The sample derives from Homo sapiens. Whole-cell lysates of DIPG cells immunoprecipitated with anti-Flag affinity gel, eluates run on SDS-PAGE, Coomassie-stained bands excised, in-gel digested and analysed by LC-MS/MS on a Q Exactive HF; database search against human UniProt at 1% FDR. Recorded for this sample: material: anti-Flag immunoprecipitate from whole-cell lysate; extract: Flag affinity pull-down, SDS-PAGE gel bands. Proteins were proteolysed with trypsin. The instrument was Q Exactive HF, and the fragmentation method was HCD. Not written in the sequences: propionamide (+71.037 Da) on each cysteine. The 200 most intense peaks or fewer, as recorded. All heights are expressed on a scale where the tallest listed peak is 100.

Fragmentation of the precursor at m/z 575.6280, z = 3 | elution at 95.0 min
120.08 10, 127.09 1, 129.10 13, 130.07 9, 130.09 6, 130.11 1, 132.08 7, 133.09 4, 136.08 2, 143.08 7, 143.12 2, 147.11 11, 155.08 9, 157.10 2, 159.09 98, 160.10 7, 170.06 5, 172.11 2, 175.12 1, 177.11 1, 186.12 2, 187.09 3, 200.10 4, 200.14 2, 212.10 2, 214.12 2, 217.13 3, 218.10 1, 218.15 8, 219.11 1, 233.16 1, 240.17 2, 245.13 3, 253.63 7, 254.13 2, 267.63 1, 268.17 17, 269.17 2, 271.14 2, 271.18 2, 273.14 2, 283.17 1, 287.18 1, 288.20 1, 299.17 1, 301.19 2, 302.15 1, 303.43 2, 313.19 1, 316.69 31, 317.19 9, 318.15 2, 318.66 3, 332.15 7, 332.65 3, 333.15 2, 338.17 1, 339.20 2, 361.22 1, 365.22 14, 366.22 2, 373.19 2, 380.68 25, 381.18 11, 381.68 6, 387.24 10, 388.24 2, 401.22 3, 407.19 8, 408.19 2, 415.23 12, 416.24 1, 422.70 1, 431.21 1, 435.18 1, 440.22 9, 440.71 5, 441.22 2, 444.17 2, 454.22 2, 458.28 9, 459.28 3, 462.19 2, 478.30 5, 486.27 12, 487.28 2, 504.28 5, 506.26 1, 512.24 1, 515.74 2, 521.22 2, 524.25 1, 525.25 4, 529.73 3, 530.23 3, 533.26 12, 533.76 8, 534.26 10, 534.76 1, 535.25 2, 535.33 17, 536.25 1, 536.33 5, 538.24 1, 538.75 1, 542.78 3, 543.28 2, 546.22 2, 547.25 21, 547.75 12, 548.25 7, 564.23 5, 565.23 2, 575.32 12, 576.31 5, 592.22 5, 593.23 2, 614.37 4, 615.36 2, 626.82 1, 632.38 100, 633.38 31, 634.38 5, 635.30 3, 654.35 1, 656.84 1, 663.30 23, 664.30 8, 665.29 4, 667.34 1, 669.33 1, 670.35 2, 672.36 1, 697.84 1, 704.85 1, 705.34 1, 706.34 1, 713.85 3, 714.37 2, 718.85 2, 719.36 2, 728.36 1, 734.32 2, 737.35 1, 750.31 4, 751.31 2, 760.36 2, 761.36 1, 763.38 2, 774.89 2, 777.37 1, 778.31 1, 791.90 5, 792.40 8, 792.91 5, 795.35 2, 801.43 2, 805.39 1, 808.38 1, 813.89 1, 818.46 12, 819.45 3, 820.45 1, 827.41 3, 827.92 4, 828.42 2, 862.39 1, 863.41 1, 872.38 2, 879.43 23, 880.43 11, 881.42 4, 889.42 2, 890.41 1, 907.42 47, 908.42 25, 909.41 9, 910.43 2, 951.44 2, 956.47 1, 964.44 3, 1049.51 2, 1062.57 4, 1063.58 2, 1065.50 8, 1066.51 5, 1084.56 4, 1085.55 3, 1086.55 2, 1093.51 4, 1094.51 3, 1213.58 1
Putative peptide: AAGVNVEPFWPGLFAK with a sodium ion in place of a proton (+21.982 Da); the site is not settled (90%)
Ions assigned: immonium F = 120.08; internal PG-CO = 127.09; y1-H2O = 129.10; y1-NH3 = 130.09; y1-H2O M+1 = 130.11; b2 = 143.08; y1 = 147.11; internal PG = 155.08; internal GV = 157.10; immonium W = 159.09; immonium W M+1 = 160.10; a3 = 172.11; internal VN-CO = 186.12; b3 = 200.10; y2-H2O = 200.14; internal VN = 214.12; internal PF-CO = 217.13; y2 = 218.15; internal FA = 219.11; internal PF = 245.13; y5(2+) = 268.17; internal GVN = 271.14; a4 = 271.18; b4 = 299.17; internal VNV = 313.19; y6(2+) = 316.69; y6(2+) M+1 = 317.19; y3 = 365.22; y3 M+1 = 366.22; y7-NH3(2+) = 401.22; internal PGLF = 415.23; internal PGLF M+1 = 416.24; internal PFW = 431.21; y4 = 478.30; internal PGLFA = 486.27; internal PGLFA M+1 = 487.28; y5 = 535.33; y5 M+1 = 536.33; y6-NH3 = 615.36; y6 = 632.38; y6 M+1 = 633.38; y6 M+2 = 634.38; y11(2+) = 656.84; b7 = 663.30; b7 M+1 = 664.30; y12-H2O(2+) = 704.85; y12-NH3(2+) = 705.34; y12(2+) = 713.85; b8 = 760.36; b8 M+1 = 761.36; y14(2+) = 791.90; y14(2+) M+1 = 792.40; y14(2+) M+2 = 792.91; y7-NH3 = 801.43; y7 = 818.46; a9 = 879.43; a9 M+1 = 880.43; b9-H2O = 889.42; b9 = 907.42; b9 M+1 = 908.42; y9 = 1062.57; b10 = 1093.51; b10 M+1 = 1094.51